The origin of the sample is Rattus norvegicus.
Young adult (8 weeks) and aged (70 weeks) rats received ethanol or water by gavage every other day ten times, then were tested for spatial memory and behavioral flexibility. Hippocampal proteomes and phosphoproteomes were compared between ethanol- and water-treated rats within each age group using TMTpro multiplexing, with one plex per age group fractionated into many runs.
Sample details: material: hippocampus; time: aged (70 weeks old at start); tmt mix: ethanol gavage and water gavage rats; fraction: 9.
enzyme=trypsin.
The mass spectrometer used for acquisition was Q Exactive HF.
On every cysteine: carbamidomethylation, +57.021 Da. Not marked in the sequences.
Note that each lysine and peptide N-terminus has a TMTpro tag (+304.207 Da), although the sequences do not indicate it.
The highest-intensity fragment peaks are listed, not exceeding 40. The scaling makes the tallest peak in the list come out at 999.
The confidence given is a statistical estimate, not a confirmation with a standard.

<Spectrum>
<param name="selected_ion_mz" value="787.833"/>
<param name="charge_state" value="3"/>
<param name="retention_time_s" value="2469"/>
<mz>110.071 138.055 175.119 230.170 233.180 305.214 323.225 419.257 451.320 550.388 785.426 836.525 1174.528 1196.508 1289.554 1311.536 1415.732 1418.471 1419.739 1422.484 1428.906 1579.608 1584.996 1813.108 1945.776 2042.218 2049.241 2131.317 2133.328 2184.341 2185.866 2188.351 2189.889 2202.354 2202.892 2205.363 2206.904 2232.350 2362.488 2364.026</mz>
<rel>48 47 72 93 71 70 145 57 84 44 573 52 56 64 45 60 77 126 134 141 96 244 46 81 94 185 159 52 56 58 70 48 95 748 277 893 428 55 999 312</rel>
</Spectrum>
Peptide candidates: {"KKEEVGVEVK": "about even, 60%", "something unlisted": "about even, 40%"}
Fragment matches: whole tag at 305.214, y(1) at 451.320, y(2) at 550.388